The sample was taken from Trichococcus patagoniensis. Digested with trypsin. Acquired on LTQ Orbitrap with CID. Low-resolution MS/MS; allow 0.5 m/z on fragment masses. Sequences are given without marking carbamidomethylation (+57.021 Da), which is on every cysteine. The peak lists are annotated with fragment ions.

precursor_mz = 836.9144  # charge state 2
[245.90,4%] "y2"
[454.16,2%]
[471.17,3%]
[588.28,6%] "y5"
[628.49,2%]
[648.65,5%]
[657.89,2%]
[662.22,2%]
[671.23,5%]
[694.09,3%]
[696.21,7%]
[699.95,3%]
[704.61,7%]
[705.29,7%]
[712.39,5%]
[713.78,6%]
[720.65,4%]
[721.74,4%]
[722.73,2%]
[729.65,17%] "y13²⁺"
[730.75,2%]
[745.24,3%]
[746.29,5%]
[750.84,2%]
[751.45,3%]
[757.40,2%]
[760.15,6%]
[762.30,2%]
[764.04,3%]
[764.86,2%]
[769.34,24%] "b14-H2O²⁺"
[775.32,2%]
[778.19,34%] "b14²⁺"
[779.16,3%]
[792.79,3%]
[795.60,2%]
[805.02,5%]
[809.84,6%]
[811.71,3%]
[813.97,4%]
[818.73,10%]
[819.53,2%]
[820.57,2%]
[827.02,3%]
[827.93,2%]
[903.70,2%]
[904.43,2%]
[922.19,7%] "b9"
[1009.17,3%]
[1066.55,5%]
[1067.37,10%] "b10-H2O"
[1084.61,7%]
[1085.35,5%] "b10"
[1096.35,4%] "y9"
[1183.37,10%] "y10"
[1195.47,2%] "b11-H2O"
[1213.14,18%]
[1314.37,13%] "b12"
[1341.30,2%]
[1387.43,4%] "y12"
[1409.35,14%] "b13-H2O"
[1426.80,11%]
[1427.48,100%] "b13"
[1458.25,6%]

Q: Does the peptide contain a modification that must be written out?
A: Yes. The peptide carries the following: oxidation on M5.

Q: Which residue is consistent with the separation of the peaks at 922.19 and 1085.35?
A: For a gap of 163.16, the match is tyrosine (Y), with residue mass 163.06.

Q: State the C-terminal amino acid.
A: V, valine.

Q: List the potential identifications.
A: TIAGM[Oxidation]SSEEYKTIQV [99%]

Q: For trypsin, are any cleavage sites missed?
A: 1, namely after K11.

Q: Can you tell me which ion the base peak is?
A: At m/z 1427.48 the ion is b13, which denotes the first 13 residues (TIAGMSSEEYKTI), charge 1+.